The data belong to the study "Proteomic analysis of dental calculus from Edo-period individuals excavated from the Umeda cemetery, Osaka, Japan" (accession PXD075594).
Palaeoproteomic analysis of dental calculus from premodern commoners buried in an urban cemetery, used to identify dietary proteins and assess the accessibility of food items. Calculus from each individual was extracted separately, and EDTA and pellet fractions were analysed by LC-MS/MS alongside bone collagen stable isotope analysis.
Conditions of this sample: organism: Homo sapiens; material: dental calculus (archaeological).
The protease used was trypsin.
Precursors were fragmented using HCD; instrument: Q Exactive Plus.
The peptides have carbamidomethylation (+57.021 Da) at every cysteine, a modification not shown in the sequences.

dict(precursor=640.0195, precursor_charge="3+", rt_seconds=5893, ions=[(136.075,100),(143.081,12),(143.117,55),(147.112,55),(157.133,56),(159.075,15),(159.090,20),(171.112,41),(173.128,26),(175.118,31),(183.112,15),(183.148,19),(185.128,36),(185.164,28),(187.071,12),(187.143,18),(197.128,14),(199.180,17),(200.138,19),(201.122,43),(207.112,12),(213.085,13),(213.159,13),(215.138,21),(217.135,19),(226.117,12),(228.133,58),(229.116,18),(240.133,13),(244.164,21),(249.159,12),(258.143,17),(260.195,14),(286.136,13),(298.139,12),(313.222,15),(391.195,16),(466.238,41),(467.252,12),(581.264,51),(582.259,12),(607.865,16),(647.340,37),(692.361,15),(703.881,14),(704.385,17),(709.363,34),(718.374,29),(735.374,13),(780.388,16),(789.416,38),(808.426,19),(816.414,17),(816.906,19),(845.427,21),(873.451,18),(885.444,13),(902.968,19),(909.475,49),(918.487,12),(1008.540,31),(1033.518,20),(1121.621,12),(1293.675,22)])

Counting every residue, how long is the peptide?
Its length is 19 residues.

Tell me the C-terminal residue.
Arginine, symbol R.

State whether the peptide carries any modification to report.
Yes. To report: deamidation on N15.

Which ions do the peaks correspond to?
175.118: y1+ +R, 466.238: y4+ +GYA, 581.264: y5+ +N[Deamidated], 709.363: y6+ +K, 808.426: y7+ +V, 909.475: y8+ +T, 1008.540: y9+ +V, 1121.621: y10+ +I, 1293.675: y12+ +GD, 647.340: y12++, 703.881: y13++ +L, 789.416: y15++ +GN, 902.968: y18++ +GGL, 171.112: b2+ +IG, 228.133: b3+ +G, 780.388: b9-NH3+, 143.117: a2+, 200.138: a3+, 173.128: VT-CO internal, 183.112: VT-H2O internal, 185.164: IV-CO internal, 201.122: VT internal, 213.159: IV internal, 229.116: DI internal, 286.136: LGD internal, 136.075: imm(Y), 704.385: y13++ isotope

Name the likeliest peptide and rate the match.
1. IGGLGNLGDIVTVKN[Deamidated]GYAR [99%]